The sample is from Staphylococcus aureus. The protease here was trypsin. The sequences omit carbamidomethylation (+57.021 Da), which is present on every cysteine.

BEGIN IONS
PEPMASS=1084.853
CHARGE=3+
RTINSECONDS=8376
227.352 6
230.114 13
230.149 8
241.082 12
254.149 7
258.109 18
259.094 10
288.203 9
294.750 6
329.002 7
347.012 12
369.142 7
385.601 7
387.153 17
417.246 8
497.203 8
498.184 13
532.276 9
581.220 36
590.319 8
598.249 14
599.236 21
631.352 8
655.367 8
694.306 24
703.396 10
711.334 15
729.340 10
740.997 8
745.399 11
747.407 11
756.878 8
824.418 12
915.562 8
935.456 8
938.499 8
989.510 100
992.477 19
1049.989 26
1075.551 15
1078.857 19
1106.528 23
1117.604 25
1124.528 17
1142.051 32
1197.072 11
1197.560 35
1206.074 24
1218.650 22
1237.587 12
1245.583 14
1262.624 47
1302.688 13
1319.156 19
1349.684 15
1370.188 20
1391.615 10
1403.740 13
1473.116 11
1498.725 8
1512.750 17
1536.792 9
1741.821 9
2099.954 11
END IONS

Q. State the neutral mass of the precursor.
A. Multiplying (m/z − 1.00728) by 3 gives a neutral mass of 3251.537 Da.

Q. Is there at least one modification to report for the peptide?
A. No, nothing to report.

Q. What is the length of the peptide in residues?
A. Number of residues: 28.

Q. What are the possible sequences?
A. QEEQTIIQALDNGANDYMTKPFNVDELR [99%]

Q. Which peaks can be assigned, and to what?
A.
ion	m/z
y2	288.203
y3	417.246
y4	532.276
y5	631.352
y8	989.510
y9	1117.604
y10	1218.650
y11	1349.684
y12	1512.750
y12^2	756.878
y14	1741.821
y16^2	935.456
y17^2	992.477
y18^2	1049.989
y19^2	1106.528
y20^2	1142.051
y21^2	1206.074
y22^2	1262.624
y23^2	1319.156
b2	258.109
b3	387.153
b6	729.340
y21-18^2	1197.072
y21-17^2	1197.560
b2-17	241.082
b3-18	369.142
b4-18	497.203
b4-17	498.184
b5-18	598.249
b5-17	599.236
b6-18	711.334
b7-18	824.418
b22-18^2	1245.583
a2	230.114
p-18^3	1078.857
int TK	230.149
int EE	259.094

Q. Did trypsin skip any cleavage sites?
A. No missed cleavages.

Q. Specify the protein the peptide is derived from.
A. Response regulator transcription factor (GZ130_04555, A0ABD6JFP7), residues 83 to 110; the same sequence is also encoded elsewhere (other genes: 6).